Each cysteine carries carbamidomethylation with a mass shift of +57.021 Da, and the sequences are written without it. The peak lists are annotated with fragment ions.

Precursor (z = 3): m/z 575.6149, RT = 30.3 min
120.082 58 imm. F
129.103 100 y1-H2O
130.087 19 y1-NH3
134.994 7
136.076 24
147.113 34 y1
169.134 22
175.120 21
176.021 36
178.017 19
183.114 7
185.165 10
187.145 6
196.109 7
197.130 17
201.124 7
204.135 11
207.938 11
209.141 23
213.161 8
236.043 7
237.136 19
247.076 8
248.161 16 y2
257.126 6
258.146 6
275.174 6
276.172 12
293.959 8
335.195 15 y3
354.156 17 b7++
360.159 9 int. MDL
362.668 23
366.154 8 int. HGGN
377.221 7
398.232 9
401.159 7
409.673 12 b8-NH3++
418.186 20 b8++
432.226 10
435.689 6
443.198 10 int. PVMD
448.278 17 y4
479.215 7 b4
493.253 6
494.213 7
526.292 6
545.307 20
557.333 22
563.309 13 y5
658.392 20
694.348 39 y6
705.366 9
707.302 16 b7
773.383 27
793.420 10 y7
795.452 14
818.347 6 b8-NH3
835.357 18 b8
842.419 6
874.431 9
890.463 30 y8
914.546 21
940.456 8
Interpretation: FGHHGGNQPVMDLSTK, near certain, 99%
Error: +7.4 ppm
Intensity explained: 47%
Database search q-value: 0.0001
From protein: Carbamoyl phosphate synthase small chain (carA, Q1Q2K8)
Protein positions: 278-293
Protein's organism: Kuenenia stuttgartiensis
Measured neutral mass: 1723.823 Da

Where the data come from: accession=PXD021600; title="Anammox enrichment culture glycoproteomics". The study covers Candidatus Kuenenia stuttgartensis and Candidatus Brocadia sapporoensis. Proteolysis was carried out with trypsin. MS/MS on Q Exactive, fragmentation by HCD.